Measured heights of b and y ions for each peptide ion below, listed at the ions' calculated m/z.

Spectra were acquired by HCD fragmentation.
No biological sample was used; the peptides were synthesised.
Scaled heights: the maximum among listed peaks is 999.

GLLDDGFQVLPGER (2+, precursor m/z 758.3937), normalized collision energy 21
• [171.113]=31 <b2>
• [175.119]=24 <y1>
• [284.197]=54 <b3>
• [304.162]=3 <y2>
• [361.183]=28 <y3>
• [399.224]=44 <b4>
• [458.236]=999 <y4>
• [514.251]=50 <b5>
• [559.285]=2 <y10 2+>
• [571.320]=358 <y5>
• [616.799]=26 <y11 2+>
• [670.388]=150 <y6>
• [673.341]=136 <y12 2+>
• [718.341]=68 <b7>
• [798.447]=166 <y7>
• [846.399]=65 <b8>
• [945.468]=234 <b9>
• [1002.537]=101 <y9>
• [1058.552]=375 <b10>
• [1117.564]=67 <y10>
• [1155.604]=15 <b11>
• [1232.591]=92 <y11>
• [1341.668]=10 <b13>
• [1345.675]=12 <y12>

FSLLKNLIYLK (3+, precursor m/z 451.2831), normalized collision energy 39
• [147.113]=999 <y1>
• [235.108]=297 <b2>
• [260.197]=729 <y2>
• [348.192]=71 <b3>
• [423.260]=849 <y3>
• [446.287]=173 <y7 2+>
• [502.829]=71 <y8 2+>
• [536.344]=372 <y4>
• [649.428]=205 <y5>
• [703.414]=132 <b6>
• [763.471]=536 <y6>
• [816.498]=73 <b7>
• [891.566]=353 <y7>
• [1004.650]=116 <y8>

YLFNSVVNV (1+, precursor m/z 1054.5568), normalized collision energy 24
• [232.129]=51 <y2>
• [277.155]=80 <b2>
• [331.198]=106 <y3>
• [424.223]=78 <b3>
• [430.266]=33 <y4>
• [517.298]=85 <y5>
• [538.266]=255 <b4>
• [625.298]=340 <b5>
• [631.341]=171 <y6>
• [724.366]=999 <b6>
• [778.409]=394 <y7>
• [823.435]=927 <b7>
• [891.493]=20 <y8>
• [937.478]=338 <b8>

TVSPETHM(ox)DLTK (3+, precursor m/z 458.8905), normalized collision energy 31
• [147.113]=384 <y1>
• [201.123]=999 <b2>
• [248.160]=119 <y2>
• [288.155]=57 <b3>
• [361.245]=98 <y3>
• [380.687]=38 <y6 2+>
• [495.732]=59 <y8 2+>
• [544.258]=731 <y9 2+>
• [587.774]=891 <y10 2+>
• [623.307]=117 <y5>
• [760.366]=130 <y6>
• [861.413]=122 <y7>
• [990.456]=92 <y8>

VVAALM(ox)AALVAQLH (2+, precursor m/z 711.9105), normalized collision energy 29
• [156.077]=560 <y1>
• [199.144]=891 <b2>
• [269.161]=363 <y2>
• [270.181]=984 <b3>
• [341.218]=769 <b4>
• [397.219]=289 <y3>
• [454.302]=279 <b5>
• [468.257]=999 <y4>
• [485.263]=206 <y9 2+>
• [541.805]=325 <y10 2+>
• [567.325]=648 <y5>
• [577.324]=52 <y11 2+>
• [601.338]=187 <b6>
• [612.842]=153 <y12 2+>
• [662.376]=62 <y13 2+>
• [672.375]=176 <b7>
• [680.409]=782 <y6>
• [743.412]=191 <b8>
• [751.446]=735 <y7>
• [822.483]=968 <y8>
• [856.496]=169 <b9>
• [955.565]=70 <b10>
• [969.519]=886 <y9>
• [1026.602]=22 <b11>
• [1082.603]=440 <y10>
• [1153.640]=240 <y11>
• [1154.660]=99 <b12>
• [1224.677]=350 <y12>
• [1267.744]=10 <b13>
• [1323.745]=11 <y13>

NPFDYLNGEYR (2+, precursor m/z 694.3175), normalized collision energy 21
• [175.119]=49 <y1>
• [212.103]=165 <b2>
• [338.182]=162 <y2>
• [359.171]=230 <b3>
• [457.722]=34 <y7 2+>
• [467.225]=32 <y3>
• [474.198]=216 <b4>
• [515.235]=6 <y8 2+>
• [524.246]=205 <y4>
• [588.770]=306 <y9 2+>
• [637.296]=999 <y10 2+>
• [638.289]=492 <y5>
• [750.346]=112 <b6>
• [751.373]=364 <y6>
• [864.389]=53 <b7>
• [914.437]=334 <y7>
• [921.410]=12 <b8>
• [1029.464]=458 <y8>
• [1050.453]=51 <b9>
• [1176.532]=221 <y9>
• [1213.516]=15 <b10>
• [1273.585]=7 <y10>

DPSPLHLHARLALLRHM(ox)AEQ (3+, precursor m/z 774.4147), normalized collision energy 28
• [147.076]=675 <y1>
• [213.087]=367 <b2>
• [300.119]=344 <b3>
• [397.172]=106 <b4>
• [510.256]=68 <b5>
• [631.250]=38 <y5>
• [647.315]=46 <b6>
• [677.375]=66 <y11 2+>
• [712.893]=92 <y12 2+>
• [760.399]=125 <b7>
• [781.423]=440 <y13 2+>
• [837.965]=472 <y14 2+>
• [906.494]=593 <y15 2+>
• [963.036]=134 <y16 2+>
• [1011.563]=999 <y17 2+>
• [1055.078]=261 <y18 2+>

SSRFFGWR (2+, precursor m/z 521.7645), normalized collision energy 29
• [175.071]=95 <b2>
• [175.119]=999 <y1>
• [331.172]=123 <b3>
• [418.220]=88 <y3>
• [565.288]=140 <y4>
• [625.309]=106 <b5>
• [682.331]=132 <b6>
• [712.357]=536 <y5>
• [868.410]=446 <b7>

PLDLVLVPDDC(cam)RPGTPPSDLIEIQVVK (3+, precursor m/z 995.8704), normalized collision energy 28
• [147.113]=15 <y1>
• [173.128]=7 <y3 2+>
• [211.144]=77 <b2>
• [246.181]=23 <y2>
• [326.171]=373 <b3>
• [345.250]=22 <y3>
• [439.255]=406 <b4>
• [473.308]=37 <y4>
• [538.324]=387 <b5>
• [586.392]=27 <y5>
• [651.408]=381 <b6>
• [669.387]=26 <y12 2+>
• [715.435]=14 <y6>
• [750.476]=219 <b7>
• [941.603]=23 <y8>
• [955.014]=117 <y17 2+>
• [1012.528]=46 <y18 2+>
• [1070.041]=19 <y19 2+>
• [1118.568]=999 <y20 2+>
• [1168.102]=298 <y21 2+>
• [1224.644]=465 <y22 2+>
• [1274.178]=119 <y23 2+>
• [1330.720]=27 <y24 2+>
• [1388.234]=73 <y25 2+>

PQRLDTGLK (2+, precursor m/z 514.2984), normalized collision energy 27
• [147.113]=426 <y1>
• [226.119]=29 <b2>
• [260.197]=95 <y2>
• [305.669]=15 <b5 2+>
• [317.218]=64 <y3>
• [382.220]=38 <b3>
• [384.704]=95 <b7 2+>
• [418.266]=929 <y4>
• [441.246]=70 <b8 2+>
• [465.772]=38 <y8 2+>
• [495.304]=17 <b4>
• [533.293]=21 <y5>
• [610.331]=999 <b5>
• [646.377]=34 <y6>
• [711.378]=47 <b6>
• [768.400]=283 <b7>
• [802.478]=36 <y7>
• [881.484]=539 <b8>
• [930.537]=29 <y8>

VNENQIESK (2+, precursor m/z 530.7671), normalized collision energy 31
• [147.113]=150 <y1>
• [214.119]=571 <b2>
• [234.145]=432 <y2>
• [343.161]=123 <b3>
• [363.187]=339 <y3>
• [424.211]=22 <y7 2+>
• [457.204]=45 <b4>
• [476.271]=285 <y4>
• [481.233]=208 <y8 2+>
• [585.263]=71 <b5>
• [604.330]=166 <y5>
• [698.347]=41 <b6>
• [718.373]=549 <y6>
• [847.416]=999 <y7>
• [961.458]=741 <y8>